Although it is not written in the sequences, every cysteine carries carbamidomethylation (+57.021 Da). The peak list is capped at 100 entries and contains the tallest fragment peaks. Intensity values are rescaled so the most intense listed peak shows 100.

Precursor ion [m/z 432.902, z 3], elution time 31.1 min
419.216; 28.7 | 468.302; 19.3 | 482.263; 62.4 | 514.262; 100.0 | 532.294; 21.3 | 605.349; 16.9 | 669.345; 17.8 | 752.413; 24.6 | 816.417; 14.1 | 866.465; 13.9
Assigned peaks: 482.263: y8-CH4SO++ | 514.262: y8++ | 532.294: y4 | 605.349: y5-CH4SO | 669.345: y5 | 816.417: y6 | 866.465: y7-CH4SO
Candidates:
1) AVVPNFHLPM[Oxidation]R (very likely)
PTMs: oxidation on M10; Molecular formula: C59H93N17O14S; Share of listed intensity explained: 77%; Termini: one end was not made by the enzyme

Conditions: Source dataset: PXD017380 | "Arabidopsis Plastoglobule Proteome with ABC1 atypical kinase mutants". Sample from Arabidopsis thaliana. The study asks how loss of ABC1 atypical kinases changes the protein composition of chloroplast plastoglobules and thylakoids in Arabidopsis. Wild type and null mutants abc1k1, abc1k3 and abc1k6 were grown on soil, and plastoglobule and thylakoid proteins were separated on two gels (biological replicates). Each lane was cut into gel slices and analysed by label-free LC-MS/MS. Experimental condition: strain: Col-0; time: 2.5 weeks growth; medium: soil, 16 hour photoperiod. The protease here was trypsin. Measurements were performed with Q Exactive as the instrument.